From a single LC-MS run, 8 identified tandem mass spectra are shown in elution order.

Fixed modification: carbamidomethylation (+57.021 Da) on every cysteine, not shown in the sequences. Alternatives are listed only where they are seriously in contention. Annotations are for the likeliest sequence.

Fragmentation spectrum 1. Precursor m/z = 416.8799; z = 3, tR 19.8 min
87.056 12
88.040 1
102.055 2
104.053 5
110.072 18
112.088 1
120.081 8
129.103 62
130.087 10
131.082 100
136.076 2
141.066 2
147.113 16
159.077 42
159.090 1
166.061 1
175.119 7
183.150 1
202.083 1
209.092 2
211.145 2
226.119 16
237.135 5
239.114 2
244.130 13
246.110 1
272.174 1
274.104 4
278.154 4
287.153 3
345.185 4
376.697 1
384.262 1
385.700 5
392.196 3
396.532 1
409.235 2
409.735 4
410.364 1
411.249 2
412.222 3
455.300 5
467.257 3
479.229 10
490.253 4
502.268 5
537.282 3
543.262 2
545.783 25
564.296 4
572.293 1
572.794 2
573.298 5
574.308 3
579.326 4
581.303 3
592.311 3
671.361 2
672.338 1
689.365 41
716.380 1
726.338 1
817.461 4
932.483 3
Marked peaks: [(147.11, "y(1)"), (278.15, "y(2)"), (392.20, "y(3)"), (479.23, "y(4)"), (592.31, "y(5)"), (689.37, "y(6)"), (345.19, "y(6)++"), (817.46, "y(7)"), (409.24, "y(7)++"), (932.48, "y(8)"), (502.27, "y(9)++"), (545.78, "y(10)++"), (581.30, "y(11)++"), (159.08, "b(2)"), (246.11, "b(3)"), (129.10, "y(1)-H2O"), (130.09, "y(1)-NH3"), (574.31, "y(5)-H2O"), (671.36, "y(6)-H2O"), (672.34, "y(6)-NH3"), (572.29, "y(11)-H2O++"), (572.79, "y(11)-NH3++"), (141.07, "b(2)-H2O"), (376.70, "b(8)-H2O++"), (131.08, "a(2)"), (183.15, "internal PL-CO"), (202.08, "internal SN"), (211.15, "internal PL"), (244.13, "internal DK"), (274.10, "internal SAD"), (412.22, "internal ADKP"), (543.26, "internal PLSNM"), (87.06, "immonium N"), (88.04, "immonium D"), (104.05, "immonium M")]
Potential peptides:
1) SASADKPLSNMK (0.99)
Molecular formula: C51H89N15O19S
Bond coverage: 11 of 11
Measured neutral mass: 1247.618 Da
Residues the ladder does not order: none

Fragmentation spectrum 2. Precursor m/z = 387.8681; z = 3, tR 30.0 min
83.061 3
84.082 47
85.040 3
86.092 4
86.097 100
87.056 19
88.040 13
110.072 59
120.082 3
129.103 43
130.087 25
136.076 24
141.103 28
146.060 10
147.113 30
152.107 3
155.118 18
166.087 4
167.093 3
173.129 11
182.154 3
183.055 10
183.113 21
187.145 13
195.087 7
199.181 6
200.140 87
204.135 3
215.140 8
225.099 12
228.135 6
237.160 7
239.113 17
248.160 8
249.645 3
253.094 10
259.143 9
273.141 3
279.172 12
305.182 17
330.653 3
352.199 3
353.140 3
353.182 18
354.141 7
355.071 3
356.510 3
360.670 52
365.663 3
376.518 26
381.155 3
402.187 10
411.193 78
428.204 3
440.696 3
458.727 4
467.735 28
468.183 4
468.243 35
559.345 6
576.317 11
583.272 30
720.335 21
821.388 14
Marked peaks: [(147.11, "y(1)"), (248.16, "y(2)"), (305.18, "y(3)"), (468.24, "y(4)"), (583.27, "y(5)"), (720.34, "y(6)"), (360.67, "y(6)++"), (821.39, "y(7)"), (411.19, "y(7)++"), (467.74, "y(8)++"), (228.14, "b(2)"), (129.10, "y(1)-H2O"), (130.09, "y(1)-NH3"), (402.19, "y(7)-H2O++"), (458.73, "y(8)-H2O++"), (87.06, "a(1)"), (200.14, "a(2)"), (187.15, "internal LT-CO"), (215.14, "internal LT"), (225.10, "internal HD-CO"), (239.11, "internal TH"), (253.09, "internal HD"), (352.20, "internal LTH"), (354.14, "internal THD"), (84.08, "immonium K-NH3"), (86.10, "immonium L/I"), (88.04, "immonium D"), (110.07, "immonium H"), (136.08, "immonium Y")]
Potential peptides:
1) NILTHDYGTK (0.99)
Molecular formula: C51H80N14O17
Bond coverage: 8 of 9
Measured neutral mass: 1160.582 Da
Residues the ladder does not order: N1-I2

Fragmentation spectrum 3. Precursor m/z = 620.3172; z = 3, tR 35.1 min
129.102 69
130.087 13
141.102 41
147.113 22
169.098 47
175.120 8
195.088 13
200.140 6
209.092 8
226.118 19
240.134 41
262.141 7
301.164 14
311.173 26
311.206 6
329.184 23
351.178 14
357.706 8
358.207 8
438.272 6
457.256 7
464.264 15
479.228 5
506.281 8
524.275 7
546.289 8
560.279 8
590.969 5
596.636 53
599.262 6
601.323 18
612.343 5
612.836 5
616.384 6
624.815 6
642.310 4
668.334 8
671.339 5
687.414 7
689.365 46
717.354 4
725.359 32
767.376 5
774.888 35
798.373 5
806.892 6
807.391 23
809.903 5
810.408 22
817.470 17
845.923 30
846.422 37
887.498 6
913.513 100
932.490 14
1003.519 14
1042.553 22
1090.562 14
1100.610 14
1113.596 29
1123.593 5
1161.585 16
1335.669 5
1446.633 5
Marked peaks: [(147.11, "y(1)"), (479.23, "y(4)"), (689.37, "y(6)"), (817.47, "y(7)"), (932.49, "y(8)"), (1003.52, "y(9)"), (1090.56, "y(10)"), (1161.59, "y(11)"), (624.82, "y(12)++"), (1335.67, "y(13)"), (668.33, "y(13)++"), (725.36, "y(14)++"), (774.89, "y(15)++"), (810.41, "y(16)++"), (845.92, "y(17)++"), (596.64, "y(18)+++"), (169.10, "b(2)"), (240.13, "b(3)"), (311.17, "b(4)"), (524.28, "b(6)"), (129.10, "y(1)-H2O"), (130.09, "y(1)-NH3"), (506.28, "b(6)-H2O"), (141.10, "a(2)"), (846.42, "y(17)++ isotope")]
Potential peptides:
1) APAAVNSSASADKPLSNMK (0.99)
Molecular formula: C77H131N23O28S
Bond coverage: 15 of 18
Measured neutral mass: 1857.930 Da
Residues the ladder does not order: P14-L15, S16-M18

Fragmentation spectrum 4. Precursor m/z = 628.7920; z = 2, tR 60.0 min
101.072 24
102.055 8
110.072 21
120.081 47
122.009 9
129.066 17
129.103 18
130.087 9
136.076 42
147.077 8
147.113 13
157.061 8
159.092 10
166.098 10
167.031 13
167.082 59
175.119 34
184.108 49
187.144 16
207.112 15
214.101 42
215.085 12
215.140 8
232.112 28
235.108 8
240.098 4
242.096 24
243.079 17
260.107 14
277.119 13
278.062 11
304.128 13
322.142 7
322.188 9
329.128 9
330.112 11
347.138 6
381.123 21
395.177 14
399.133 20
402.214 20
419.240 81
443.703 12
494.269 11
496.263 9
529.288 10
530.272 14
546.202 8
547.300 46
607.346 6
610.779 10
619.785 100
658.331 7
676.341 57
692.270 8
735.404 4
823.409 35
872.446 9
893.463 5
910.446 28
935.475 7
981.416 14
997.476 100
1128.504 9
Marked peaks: [(175.12, "y(1)"), (322.19, "y(2)"), (419.24, "y(3)"), (547.30, "y(4)"), (676.34, "y(5)"), (823.41, "y(6)"), (910.45, "y(7)"), (997.48, "y(8)"), (260.11, "b(2)"), (347.14, "b(3)"), (402.21, "y(3)-NH3"), (529.29, "y(4)-H2O"), (530.27, "y(4)-NH3"), (658.33, "y(5)-H2O"), (242.10, "b(2)-H2O"), (243.08, "b(2)-NH3"), (329.13, "b(3)-H2O"), (330.11, "b(3)-NH3"), (692.27, "b(6)-H2O"), (101.07, "a(1)"), (232.11, "a(2)"), (619.79, "p-H2O++"), (207.11, "internal SF-CO"), (235.11, "internal SF"), (277.12, "internal FE"), (304.13, "internal SSF-H2O"), (322.14, "internal SSF"), (102.06, "immonium E"), (120.08, "immonium F")]
Potential peptides:
1) QMSSFEQPFR (0.99)
Molecular formula: C55H81N15O17S
Bond coverage: 8 of 9
Measured neutral mass: 1255.569 Da
Residues the ladder does not order: Q1-M2

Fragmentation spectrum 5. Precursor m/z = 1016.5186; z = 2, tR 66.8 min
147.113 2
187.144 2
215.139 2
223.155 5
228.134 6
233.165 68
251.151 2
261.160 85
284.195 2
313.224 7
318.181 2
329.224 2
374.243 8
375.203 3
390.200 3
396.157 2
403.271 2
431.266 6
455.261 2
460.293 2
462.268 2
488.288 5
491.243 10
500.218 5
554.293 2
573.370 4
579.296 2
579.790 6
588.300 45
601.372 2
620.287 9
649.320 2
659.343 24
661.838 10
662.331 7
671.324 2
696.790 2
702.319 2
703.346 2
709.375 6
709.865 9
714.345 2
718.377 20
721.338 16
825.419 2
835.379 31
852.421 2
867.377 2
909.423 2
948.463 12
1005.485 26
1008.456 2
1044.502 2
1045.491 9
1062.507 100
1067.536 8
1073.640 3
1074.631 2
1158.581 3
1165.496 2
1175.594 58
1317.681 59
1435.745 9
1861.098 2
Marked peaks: [(147.11, "y(1)"), (390.20, "y(3)"), (491.24, "y(4)"), (620.29, "y(5)"), (721.34, "y(6)"), (835.38, "y(7)"), (948.46, "y(8)"), (1005.49, "y(9)"), (1062.51, "y(10)"), (1175.59, "y(11)"), (588.30, "y(11)++"), (661.84, "y(12)++"), (1435.75, "y(13)"), (718.38, "y(13)++"), (1044.50, "y(10)-H2O"), (1045.49, "y(10)-NH3"), (579.79, "y(11)-NH3++"), (709.38, "y(13)-H2O++"), (709.87, "y(13)-NH3++"), (579.30, "b(5)-H2O"), (228.13, "internal LN"), (233.17, "internal LF-CO"), (261.16, "internal LF"), (318.18, "internal FIG"), (374.24, "internal LFI"), (375.20, "internal FIGG"), (431.27, "internal LFIG")]
Potential peptides:
1) (+43.01)-DRPGKLFIGGLNTETNEK (0.90)
Molecular formula: C87H142N26O30
Bond coverage: 12 of 17
Measured neutral mass: 2031.023 Da
Residues the ladder does not order: D1-K5, N16-E17

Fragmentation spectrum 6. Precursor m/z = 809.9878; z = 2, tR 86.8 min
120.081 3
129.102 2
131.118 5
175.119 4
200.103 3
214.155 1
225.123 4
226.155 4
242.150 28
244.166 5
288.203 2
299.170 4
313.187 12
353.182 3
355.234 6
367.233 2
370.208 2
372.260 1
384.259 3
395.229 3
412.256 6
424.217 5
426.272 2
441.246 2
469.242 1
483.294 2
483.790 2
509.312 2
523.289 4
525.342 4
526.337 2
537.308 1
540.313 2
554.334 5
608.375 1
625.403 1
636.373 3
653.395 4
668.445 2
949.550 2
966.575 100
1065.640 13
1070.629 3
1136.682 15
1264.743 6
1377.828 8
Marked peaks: [(175.12, "y(1)"), (288.20, "y(2)"), (668.45, "y(6)"), (966.58, "y(9)"), (483.79, "y(9)++"), (1065.64, "y(10)"), (1136.68, "y(11)"), (1264.74, "y(12)"), (1377.83, "y(13)"), (242.15, "b(2)"), (355.23, "b(3)"), (483.29, "b(4)"), (554.33, "b(5)"), (653.40, "b(6)"), (384.26, "y(3)-NH3"), (949.55, "y(9)-NH3"), (225.12, "b(2)-NH3"), (537.31, "b(5)-NH3"), (636.37, "b(6)-NH3"), (214.16, "a(2)"), (526.34, "a(5)"), (625.40, "a(6)"), (200.10, "internal QA"), (299.17, "internal QAV"), (313.19, "internal LQA"), (370.21, "internal QLQ"), (412.26, "internal LQAV"), (441.25, "internal QLQA")]
Potential peptides:
1) LQLQAVPNSGPIIIR (0.99)
Molecular formula: C73H127N21O20
Bond coverage: 8 of 14
Measured neutral mass: 1617.961 Da
Residues the ladder does not order: L1-Q2, P7-S9, G10-I13

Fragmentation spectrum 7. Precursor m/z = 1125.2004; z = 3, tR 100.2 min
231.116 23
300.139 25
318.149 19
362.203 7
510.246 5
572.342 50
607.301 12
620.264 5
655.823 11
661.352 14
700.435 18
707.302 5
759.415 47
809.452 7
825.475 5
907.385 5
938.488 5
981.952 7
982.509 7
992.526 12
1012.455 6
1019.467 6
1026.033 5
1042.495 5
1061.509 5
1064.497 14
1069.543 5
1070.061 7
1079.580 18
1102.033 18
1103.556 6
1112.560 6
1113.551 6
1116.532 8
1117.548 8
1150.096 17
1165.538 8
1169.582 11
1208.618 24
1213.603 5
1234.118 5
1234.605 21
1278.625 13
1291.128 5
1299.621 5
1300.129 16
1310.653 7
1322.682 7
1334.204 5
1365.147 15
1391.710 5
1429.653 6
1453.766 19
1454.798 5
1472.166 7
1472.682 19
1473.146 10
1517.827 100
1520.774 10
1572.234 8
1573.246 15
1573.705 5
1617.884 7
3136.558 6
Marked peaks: [(362.20, "y(3)"), (572.34, "y(5)"), (700.44, "y(6)"), (992.53, "y(8)"), (1079.58, "y(9)"), (1208.62, "y(10)"), (661.35, "y(11)++"), (1517.83, "y(13)"), (759.42, "y(13)++"), (938.49, "y(16)++"), (1112.56, "y(20)++"), (1169.58, "y(21)++"), (1234.12, "y(22)++"), (1299.62, "y(23)++"), (1472.17, "y(26)++"), (1572.23, "y(28)++"), (231.12, "b(2)"), (318.15, "b(3)"), (907.39, "b(8)"), (1103.56, "y(20)-H2O++"), (1291.13, "y(23)-NH3++"), (300.14, "b(3)-H2O"), (1300.13, "y(23)++ isotope")]
Potential peptides:
1) MVSLSEEMENSSSSMQVPVIESYEKPISQK (0.99)
Molecular formula: C142H233N35O53S3
Bond coverage: 16 of 29
Measured neutral mass: 3372.579 Da
Residues the ladder does not order: M1-V2, S5-E7, M15-V17, P18-V19, Y23-E24, P26-I27, S28-K30

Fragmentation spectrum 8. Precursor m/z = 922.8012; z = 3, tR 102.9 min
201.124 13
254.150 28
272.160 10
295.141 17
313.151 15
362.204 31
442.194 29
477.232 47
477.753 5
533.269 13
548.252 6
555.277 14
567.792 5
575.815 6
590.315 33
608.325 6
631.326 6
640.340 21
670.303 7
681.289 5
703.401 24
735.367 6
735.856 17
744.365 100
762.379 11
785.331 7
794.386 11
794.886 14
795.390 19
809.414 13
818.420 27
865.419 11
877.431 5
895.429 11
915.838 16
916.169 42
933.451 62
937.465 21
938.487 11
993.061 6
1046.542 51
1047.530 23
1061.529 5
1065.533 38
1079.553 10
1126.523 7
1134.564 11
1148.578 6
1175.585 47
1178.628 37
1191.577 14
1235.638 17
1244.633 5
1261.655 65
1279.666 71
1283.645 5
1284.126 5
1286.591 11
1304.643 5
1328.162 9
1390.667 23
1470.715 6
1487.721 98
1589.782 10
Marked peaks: [(362.20, "y(3)"), (477.23, "y(4)"), (590.32, "y(5)"), (703.40, "y(6)"), (818.42, "y(7)"), (933.45, "y(8)"), (1046.54, "y(9)"), (1175.59, "y(10)"), (1390.67, "y(12)"), (1487.72, "y(13)"), (744.37, "y(13)++"), (794.89, "y(14)++"), (1191.58, "y(21)++"), (1283.65, "y(23)++"), (201.12, "b(2)"), (272.16, "b(3)"), (809.41, "b(8)"), (937.47, "b(9)"), (1065.53, "b(10)"), (533.27, "b(10)++"), (1178.63, "b(11)"), (1279.67, "b(12)"), (640.34, "b(12)++"), (1470.72, "y(13)-NH3"), (735.37, "y(13)-H2O++"), (735.86, "y(13)-NH3++"), (254.15, "b(3)-H2O"), (1047.53, "b(10)-H2O"), (1261.66, "b(12)-H2O"), (631.33, "b(12)-H2O++"), (295.14, "internal PSQ-H2O"), (313.15, "internal PSQ"), (442.19, "internal PSQE"), (555.28, "internal PSQEL"), (670.30, "internal PSQELD"), (795.39, "y(14)++ isotope")]
Potential peptides:
1) LSALDATHQQLTPSQELDDLIDSQK (0.99)
Molecular formula: C117H192N32O45
Bond coverage: 17 of 24
Measured neutral mass: 2765.382 Da
Residues the ladder does not order: L1-S2, D5-H8, S14-Q15, S23-K25

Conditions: This one is from Homo sapiens. Conditions of this sample: treatment: SP1 motif DNA; method: label-free. Fragmentation technique: HCD.